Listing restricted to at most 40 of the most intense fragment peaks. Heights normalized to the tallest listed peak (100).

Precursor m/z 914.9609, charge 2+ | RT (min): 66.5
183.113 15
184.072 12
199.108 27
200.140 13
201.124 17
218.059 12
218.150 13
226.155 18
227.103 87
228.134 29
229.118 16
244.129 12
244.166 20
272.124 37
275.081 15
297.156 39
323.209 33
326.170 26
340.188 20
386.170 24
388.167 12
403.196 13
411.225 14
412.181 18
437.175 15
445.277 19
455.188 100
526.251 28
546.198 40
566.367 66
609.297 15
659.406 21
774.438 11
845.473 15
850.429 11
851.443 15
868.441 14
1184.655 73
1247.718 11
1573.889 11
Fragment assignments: 200.140 (y2-H2O) | 201.124 (y2-NH3) | 218.150 (y2) | 228.134 (internal GAV) | 244.129 (a2) | 272.124 (b2) | 326.170 (internal VPE) | 340.188 (internal PEI) | 386.170 (b3) | 388.167 (internal LNC(+57.02)) | 411.225 (internal PEIA) | 445.277 (y5) | 526.251 (internal PEIAD) | 546.198 (b4) | 659.406 (y7) | 774.438 (y8) | 845.473 (y9) | 1184.655 (y12)
Likeliest peptide: (+43.01)-DLNC(+57.02)VPEIADTLGAVAK
Reliability: 85%
Calculated mass: 1827.9037 Da
Share of listed intensity explained: 42%
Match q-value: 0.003
Protein: Protein arginine N-methyltransferase 5 (PRMT5, O14744)
Protein positions: 19-35

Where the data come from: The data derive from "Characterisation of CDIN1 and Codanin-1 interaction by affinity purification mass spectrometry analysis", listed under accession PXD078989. Taxonomy: Homo sapiens. Peptides were produced with trypsin as the protease. Fragmentation by HCD; spectra measured on Q Exactive.